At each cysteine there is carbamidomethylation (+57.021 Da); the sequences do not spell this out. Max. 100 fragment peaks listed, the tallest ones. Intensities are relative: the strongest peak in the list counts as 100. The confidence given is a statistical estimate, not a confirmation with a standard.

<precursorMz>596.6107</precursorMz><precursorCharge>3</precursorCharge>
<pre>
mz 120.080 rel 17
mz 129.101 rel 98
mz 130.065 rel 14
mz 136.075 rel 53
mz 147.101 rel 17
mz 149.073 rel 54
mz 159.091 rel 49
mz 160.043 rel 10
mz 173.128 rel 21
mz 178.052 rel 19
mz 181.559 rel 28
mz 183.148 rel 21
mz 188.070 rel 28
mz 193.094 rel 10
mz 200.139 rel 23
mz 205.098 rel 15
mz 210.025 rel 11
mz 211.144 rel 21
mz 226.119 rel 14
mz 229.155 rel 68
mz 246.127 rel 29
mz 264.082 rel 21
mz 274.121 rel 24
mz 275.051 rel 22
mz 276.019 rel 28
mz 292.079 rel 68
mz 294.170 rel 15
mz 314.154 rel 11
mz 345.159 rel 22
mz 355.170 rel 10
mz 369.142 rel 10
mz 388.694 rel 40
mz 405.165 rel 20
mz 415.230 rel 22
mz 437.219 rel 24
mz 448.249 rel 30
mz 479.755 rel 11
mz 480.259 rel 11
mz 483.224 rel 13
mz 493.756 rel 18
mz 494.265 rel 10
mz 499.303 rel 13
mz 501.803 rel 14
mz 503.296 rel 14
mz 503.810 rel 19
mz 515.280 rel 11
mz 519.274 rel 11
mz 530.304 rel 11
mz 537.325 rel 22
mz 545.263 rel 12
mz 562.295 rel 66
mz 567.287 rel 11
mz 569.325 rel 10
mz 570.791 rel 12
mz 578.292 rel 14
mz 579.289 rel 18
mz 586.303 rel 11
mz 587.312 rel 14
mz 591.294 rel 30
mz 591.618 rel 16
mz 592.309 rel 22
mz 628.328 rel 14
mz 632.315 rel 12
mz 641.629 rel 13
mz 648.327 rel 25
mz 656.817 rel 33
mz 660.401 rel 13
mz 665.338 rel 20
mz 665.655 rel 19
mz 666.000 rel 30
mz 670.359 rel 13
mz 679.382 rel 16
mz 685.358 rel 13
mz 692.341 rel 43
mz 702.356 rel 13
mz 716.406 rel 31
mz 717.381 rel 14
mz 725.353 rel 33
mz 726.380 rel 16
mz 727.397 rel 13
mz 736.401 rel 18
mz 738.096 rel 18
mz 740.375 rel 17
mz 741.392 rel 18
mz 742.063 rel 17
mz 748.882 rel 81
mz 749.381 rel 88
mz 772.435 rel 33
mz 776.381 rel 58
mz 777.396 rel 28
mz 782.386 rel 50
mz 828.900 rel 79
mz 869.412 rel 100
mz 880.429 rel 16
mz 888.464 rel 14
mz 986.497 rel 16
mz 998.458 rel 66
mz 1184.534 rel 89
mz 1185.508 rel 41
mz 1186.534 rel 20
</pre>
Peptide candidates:
  MCLAKWESGYNTRAT - 0.99
PTMs: only the fixed ones; Molecular formula: C76H118N22O24S2; Calculated monoisotopic mass: 1786.8131 Da; Mass error: -1.6 ppm; Explained intensity: 39%; Protein: Lysozyme C (LYZ, P61626); Species: Homo sapiens; Neutral mass: 1786.810 Da
Annotated peaks: {"869.412": "y8", "1184.534": "y10", "749.381": "y13^2+i", "748.882": "y13^2", "828.900": "y14^2", "292.079": "b2", "562.295": "y5", "998.458": "y9", "136.075": "Imm-Y", "782.386": "y7", "159.091": "Imm-W", "692.341": "y12^2", "656.817": "y11^2", "725.353": "y6", "448.249": "y4", "345.159": "internal CLA", "264.082": "a2", "405.165": "b3", "740.375": "y13-NH3^2", "499.303": "internal LAKW", "545.263": "y5-NH3"}

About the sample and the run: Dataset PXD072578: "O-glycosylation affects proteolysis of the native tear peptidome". The biological material was derived from Homo sapiens. Sample details: material: tear fluid; extract: endogenous peptides (10 kDa filtrate). The samples were not digested with a protease. Mass spectrometer Orbitrap Eclipse, fragmentation HCD.